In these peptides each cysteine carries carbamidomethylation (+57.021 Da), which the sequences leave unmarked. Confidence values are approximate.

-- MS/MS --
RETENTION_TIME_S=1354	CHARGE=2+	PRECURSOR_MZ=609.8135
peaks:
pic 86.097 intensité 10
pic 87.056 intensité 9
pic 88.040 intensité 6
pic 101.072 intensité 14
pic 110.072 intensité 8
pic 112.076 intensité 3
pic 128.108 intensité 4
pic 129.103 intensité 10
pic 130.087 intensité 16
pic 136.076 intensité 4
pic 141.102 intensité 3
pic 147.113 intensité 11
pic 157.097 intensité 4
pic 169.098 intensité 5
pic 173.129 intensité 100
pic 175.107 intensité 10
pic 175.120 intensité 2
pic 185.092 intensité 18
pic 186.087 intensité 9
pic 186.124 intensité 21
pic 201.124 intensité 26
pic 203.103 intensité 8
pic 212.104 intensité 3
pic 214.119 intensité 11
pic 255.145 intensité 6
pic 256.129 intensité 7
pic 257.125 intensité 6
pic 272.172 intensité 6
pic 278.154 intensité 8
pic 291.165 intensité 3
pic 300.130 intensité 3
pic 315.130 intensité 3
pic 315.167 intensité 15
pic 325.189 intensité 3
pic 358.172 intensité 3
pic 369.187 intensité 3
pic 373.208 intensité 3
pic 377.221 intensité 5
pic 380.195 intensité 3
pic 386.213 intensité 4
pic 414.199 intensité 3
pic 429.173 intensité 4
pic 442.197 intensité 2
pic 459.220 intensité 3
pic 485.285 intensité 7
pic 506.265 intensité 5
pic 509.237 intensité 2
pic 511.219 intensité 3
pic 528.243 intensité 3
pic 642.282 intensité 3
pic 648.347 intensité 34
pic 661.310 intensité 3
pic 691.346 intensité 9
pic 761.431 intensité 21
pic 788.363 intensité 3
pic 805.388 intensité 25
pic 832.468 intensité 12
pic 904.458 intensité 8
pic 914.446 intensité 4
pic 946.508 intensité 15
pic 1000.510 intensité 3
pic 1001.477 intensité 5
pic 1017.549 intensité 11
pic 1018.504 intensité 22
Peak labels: 147.113 = y1 | 278.154 = y2 | 377.221 = y3 | 506.265 = y4 | 691.346 = y6 | 805.388 = y7 | 904.458 = y8 | 1018.504 = y9 | 201.124 = b2 | 315.167 = b3 | 129.103 = y1-H2O | 130.087 = y1-NH3 | 788.363 = y7-NH3 | 1001.477 = y9-NH3 | 173.129 = a2 | 186.087 = int. GQ | 186.124 = int. VN-CO | 214.119 = int. VN | 300.130 = int. NGQ | 315.130 = int. GQE | 414.199 = int. GQEV | 429.173 = int. NGQE | 87.056 = immonium N | 101.072 = immonium Q
Top candidate: TVNVNGQEVMK (near certain)
Precursor mass error: +4.1 ppm | Bonds covered: 8 of 10 | Measured neutral mass: 1217.612 Da | Residues the ladder does not order: T1-V2, G6-Q7

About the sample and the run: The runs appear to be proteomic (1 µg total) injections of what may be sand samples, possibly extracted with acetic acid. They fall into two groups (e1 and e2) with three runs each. The sample was digested using trypsin. Peptide fragmentation: HCD.